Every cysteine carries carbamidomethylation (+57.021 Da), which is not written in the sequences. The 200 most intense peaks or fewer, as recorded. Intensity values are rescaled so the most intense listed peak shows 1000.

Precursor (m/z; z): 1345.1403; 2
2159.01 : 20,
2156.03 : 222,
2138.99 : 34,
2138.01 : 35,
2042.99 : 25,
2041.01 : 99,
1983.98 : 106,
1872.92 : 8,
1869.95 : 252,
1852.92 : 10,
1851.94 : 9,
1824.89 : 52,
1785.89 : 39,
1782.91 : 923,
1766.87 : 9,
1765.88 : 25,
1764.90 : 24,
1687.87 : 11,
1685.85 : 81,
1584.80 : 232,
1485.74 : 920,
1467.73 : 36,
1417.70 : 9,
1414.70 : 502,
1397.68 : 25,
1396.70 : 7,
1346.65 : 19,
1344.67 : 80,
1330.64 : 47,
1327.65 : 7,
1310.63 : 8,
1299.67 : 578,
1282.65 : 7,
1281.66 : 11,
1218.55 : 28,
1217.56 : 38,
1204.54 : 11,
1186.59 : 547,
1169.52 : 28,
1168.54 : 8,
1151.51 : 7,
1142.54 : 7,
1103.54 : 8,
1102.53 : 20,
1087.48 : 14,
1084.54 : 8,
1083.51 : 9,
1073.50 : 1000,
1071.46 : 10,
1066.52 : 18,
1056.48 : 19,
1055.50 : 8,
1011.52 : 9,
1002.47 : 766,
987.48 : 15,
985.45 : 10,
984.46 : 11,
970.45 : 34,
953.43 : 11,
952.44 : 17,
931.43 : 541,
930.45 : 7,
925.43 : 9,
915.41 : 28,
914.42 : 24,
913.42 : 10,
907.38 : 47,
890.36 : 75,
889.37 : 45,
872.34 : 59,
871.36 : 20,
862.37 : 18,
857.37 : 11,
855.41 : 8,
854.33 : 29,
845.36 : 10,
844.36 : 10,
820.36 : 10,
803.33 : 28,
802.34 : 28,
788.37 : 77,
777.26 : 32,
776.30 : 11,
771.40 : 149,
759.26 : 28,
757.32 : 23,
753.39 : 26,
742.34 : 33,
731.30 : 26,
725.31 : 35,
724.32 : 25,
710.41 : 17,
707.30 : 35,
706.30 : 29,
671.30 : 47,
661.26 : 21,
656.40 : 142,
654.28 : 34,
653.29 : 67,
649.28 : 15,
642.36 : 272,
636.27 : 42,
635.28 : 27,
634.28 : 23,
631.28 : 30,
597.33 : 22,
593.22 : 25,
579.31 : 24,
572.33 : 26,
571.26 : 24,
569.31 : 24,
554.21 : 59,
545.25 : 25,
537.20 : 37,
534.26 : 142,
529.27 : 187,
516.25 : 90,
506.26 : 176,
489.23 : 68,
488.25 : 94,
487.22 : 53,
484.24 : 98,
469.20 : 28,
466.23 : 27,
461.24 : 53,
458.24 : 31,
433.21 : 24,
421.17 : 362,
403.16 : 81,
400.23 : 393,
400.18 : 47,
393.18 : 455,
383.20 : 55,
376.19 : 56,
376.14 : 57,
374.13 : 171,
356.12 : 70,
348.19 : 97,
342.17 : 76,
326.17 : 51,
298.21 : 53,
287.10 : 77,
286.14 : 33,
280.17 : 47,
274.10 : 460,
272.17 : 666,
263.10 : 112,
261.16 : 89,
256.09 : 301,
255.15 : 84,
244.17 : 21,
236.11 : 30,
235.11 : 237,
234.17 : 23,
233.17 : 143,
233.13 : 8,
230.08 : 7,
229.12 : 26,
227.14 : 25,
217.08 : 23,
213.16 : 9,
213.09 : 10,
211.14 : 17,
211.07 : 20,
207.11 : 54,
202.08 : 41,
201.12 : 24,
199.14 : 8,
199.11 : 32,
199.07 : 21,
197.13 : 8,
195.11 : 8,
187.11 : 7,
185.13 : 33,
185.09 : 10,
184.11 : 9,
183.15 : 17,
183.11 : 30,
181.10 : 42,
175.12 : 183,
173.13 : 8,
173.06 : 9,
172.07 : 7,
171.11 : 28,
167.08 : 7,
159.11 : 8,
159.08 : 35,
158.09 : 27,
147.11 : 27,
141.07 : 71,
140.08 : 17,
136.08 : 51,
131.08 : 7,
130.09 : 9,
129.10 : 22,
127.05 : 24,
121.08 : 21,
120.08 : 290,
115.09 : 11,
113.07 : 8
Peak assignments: 120.08 imm. F | 121.08 imm. F M+1 | 131.08 a2 | 141.07 b2-H2O | 158.09 y1-NH3 | 159.08 b2 | 167.08 internal SP-H2O | 171.11 internal VA | 172.07 internal GN | 173.06 internal N[Deamidated]G | 173.13 internal TV-CO | 175.12 y1 | 181.10 internal PT-H2O | 183.11 internal TV-H2O | 185.09 internal SP | 185.13 internal LA | 199.07 internal TD-H2O | 199.11 internal PT | 201.12 internal TV | 202.08 internal NS | 217.08 internal TD | 229.12 internal IN[Deamidated] | 233.17 internal FI-CO | 234.17 internal FI-CO M+1 | 235.11 internal DF-CO | 236.11 internal DF-CO M+1 | 255.15 y2-NH3 | 256.09 b3-H2O | 261.16 internal FI | 263.10 internal DF | 272.17 y2 | 274.10 b3 | 286.14 internal IN[Deamidated]G | 287.10 internal N[Deamidated]GN | 298.21 internal LLA | 374.13 internal N[Deamidated]GNS | 383.20 y3-NH3 | 393.18 a4 | 400.18 internal IN[Deamidated]GN | 400.23 y3 | 403.16 b4-H2O | 421.17 b4 | 433.21 internal FIN[Deamidated]G | 484.24 internal PTVAD | 506.26 a5 | 516.25 b5-H2O | 529.27 y4 | 534.26 b5 | 597.33 internal PTVADL | 631.28 b6-H2O | 642.36 y5 | 649.28 b6 | 706.30 b7 | 753.39 y6-H2O | 771.40 y6 | 802.34 b8-H2O | 803.33 b8-NH3 | 889.37 b9-H2O | 890.36 b9-NH3 | 907.38 b9 | 913.42 y7-H2O | 931.43 y7 | 984.46 y8-H2O | 985.45 y8-NH3 | 1002.47 y8 | 1055.50 y9-H2O | 1056.48 y9-NH3 | 1073.50 y9 | 1087.48 b11-H2O | 1186.59 y10 | 1204.54 b12 | 1281.66 y11-H2O | 1299.67 y11 | 1396.70 y12-H2O | 1397.68 y12-NH3 | 1414.70 y12 | 1467.73 y13-H2O | 1485.74 y13 | 1584.80 y14 | 1685.85 y15 | 1764.90 y16-H2O | 1782.91 y16 | 1851.94 y17-H2O | 1852.92 y17-NH3 | 1869.95 y17 | 1983.98 y18 | 2041.01 y19 | 2138.01 y20-H2O | 2138.99 y20-H2O M+1 | 2156.03 y20
Top hit: GTDFIN[Deamidated]GNSPTVADLLAACELEQPR
Estimated confidence: 0.99
PTMs: deamidation on N6
Elemental formula: C114H181N31O42S
Monoisotopic mass: 2688.2701 Da
Precursor mass error: -1.5 ppm
Matched intensity: 81%
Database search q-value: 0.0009
Precursor neutral mass: 2688.266 Da
Stretches of unproven order: G1-T2

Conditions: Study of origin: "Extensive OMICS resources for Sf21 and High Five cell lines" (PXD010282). Species listed for the study: Spodoptera frugiperda and Trichoplusia ni. Enzyme used for proteolysis: trypsin. Fragment peaks have been charge-reduced to 1+ wherever their charge could be determined.